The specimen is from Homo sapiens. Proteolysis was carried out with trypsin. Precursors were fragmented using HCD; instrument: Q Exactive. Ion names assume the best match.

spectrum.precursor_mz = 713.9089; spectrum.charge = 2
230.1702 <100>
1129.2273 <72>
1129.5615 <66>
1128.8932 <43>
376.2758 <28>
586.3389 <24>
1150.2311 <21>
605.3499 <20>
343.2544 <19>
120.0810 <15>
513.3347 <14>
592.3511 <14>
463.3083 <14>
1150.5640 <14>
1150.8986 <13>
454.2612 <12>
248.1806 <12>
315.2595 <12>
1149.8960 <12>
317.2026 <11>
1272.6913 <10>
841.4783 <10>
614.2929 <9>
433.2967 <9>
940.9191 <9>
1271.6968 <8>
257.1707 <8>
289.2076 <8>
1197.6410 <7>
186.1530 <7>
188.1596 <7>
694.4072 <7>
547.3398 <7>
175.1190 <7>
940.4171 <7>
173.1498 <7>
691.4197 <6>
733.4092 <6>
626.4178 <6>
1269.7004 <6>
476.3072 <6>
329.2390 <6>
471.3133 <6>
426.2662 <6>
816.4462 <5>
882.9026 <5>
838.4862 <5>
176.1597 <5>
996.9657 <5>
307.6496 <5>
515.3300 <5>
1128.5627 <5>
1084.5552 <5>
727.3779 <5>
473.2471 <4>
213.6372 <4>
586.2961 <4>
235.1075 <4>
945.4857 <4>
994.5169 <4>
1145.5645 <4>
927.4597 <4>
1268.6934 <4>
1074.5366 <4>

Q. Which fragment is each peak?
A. {"120.0810": "imm. F", "230.1702": "intact tag", "315.2595": "a1", "343.2544": "b1", "376.2758": "y1", "433.2967": "y2", "471.3133": "b2", "547.3398": "y3", "586.3389": "b3", "694.4072": "y4", "733.4092": "b4", "841.4783": "y5", "994.5169": "b6", "1084.5552": "y7"}

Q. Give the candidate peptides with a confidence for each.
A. (+229.16)-LQDFFNGK(+229.16)
Estimated confidence: almost certain, 99%
Close rivals: -

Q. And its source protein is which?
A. Heat shock-related 70 kDa protein 2 (HSPA2, P54652), residues 353 to 360 (not unique: other genes encoding it, 2).

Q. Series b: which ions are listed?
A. b1, b2, b3, b4 and b6.

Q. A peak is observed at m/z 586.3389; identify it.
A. The peak at m/z 586.3389 is b3: the first 3 residues (LQD), charge 1+.

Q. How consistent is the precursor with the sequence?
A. The theoretical m/z is 713.9084, which gives an error of +0.7 ppm.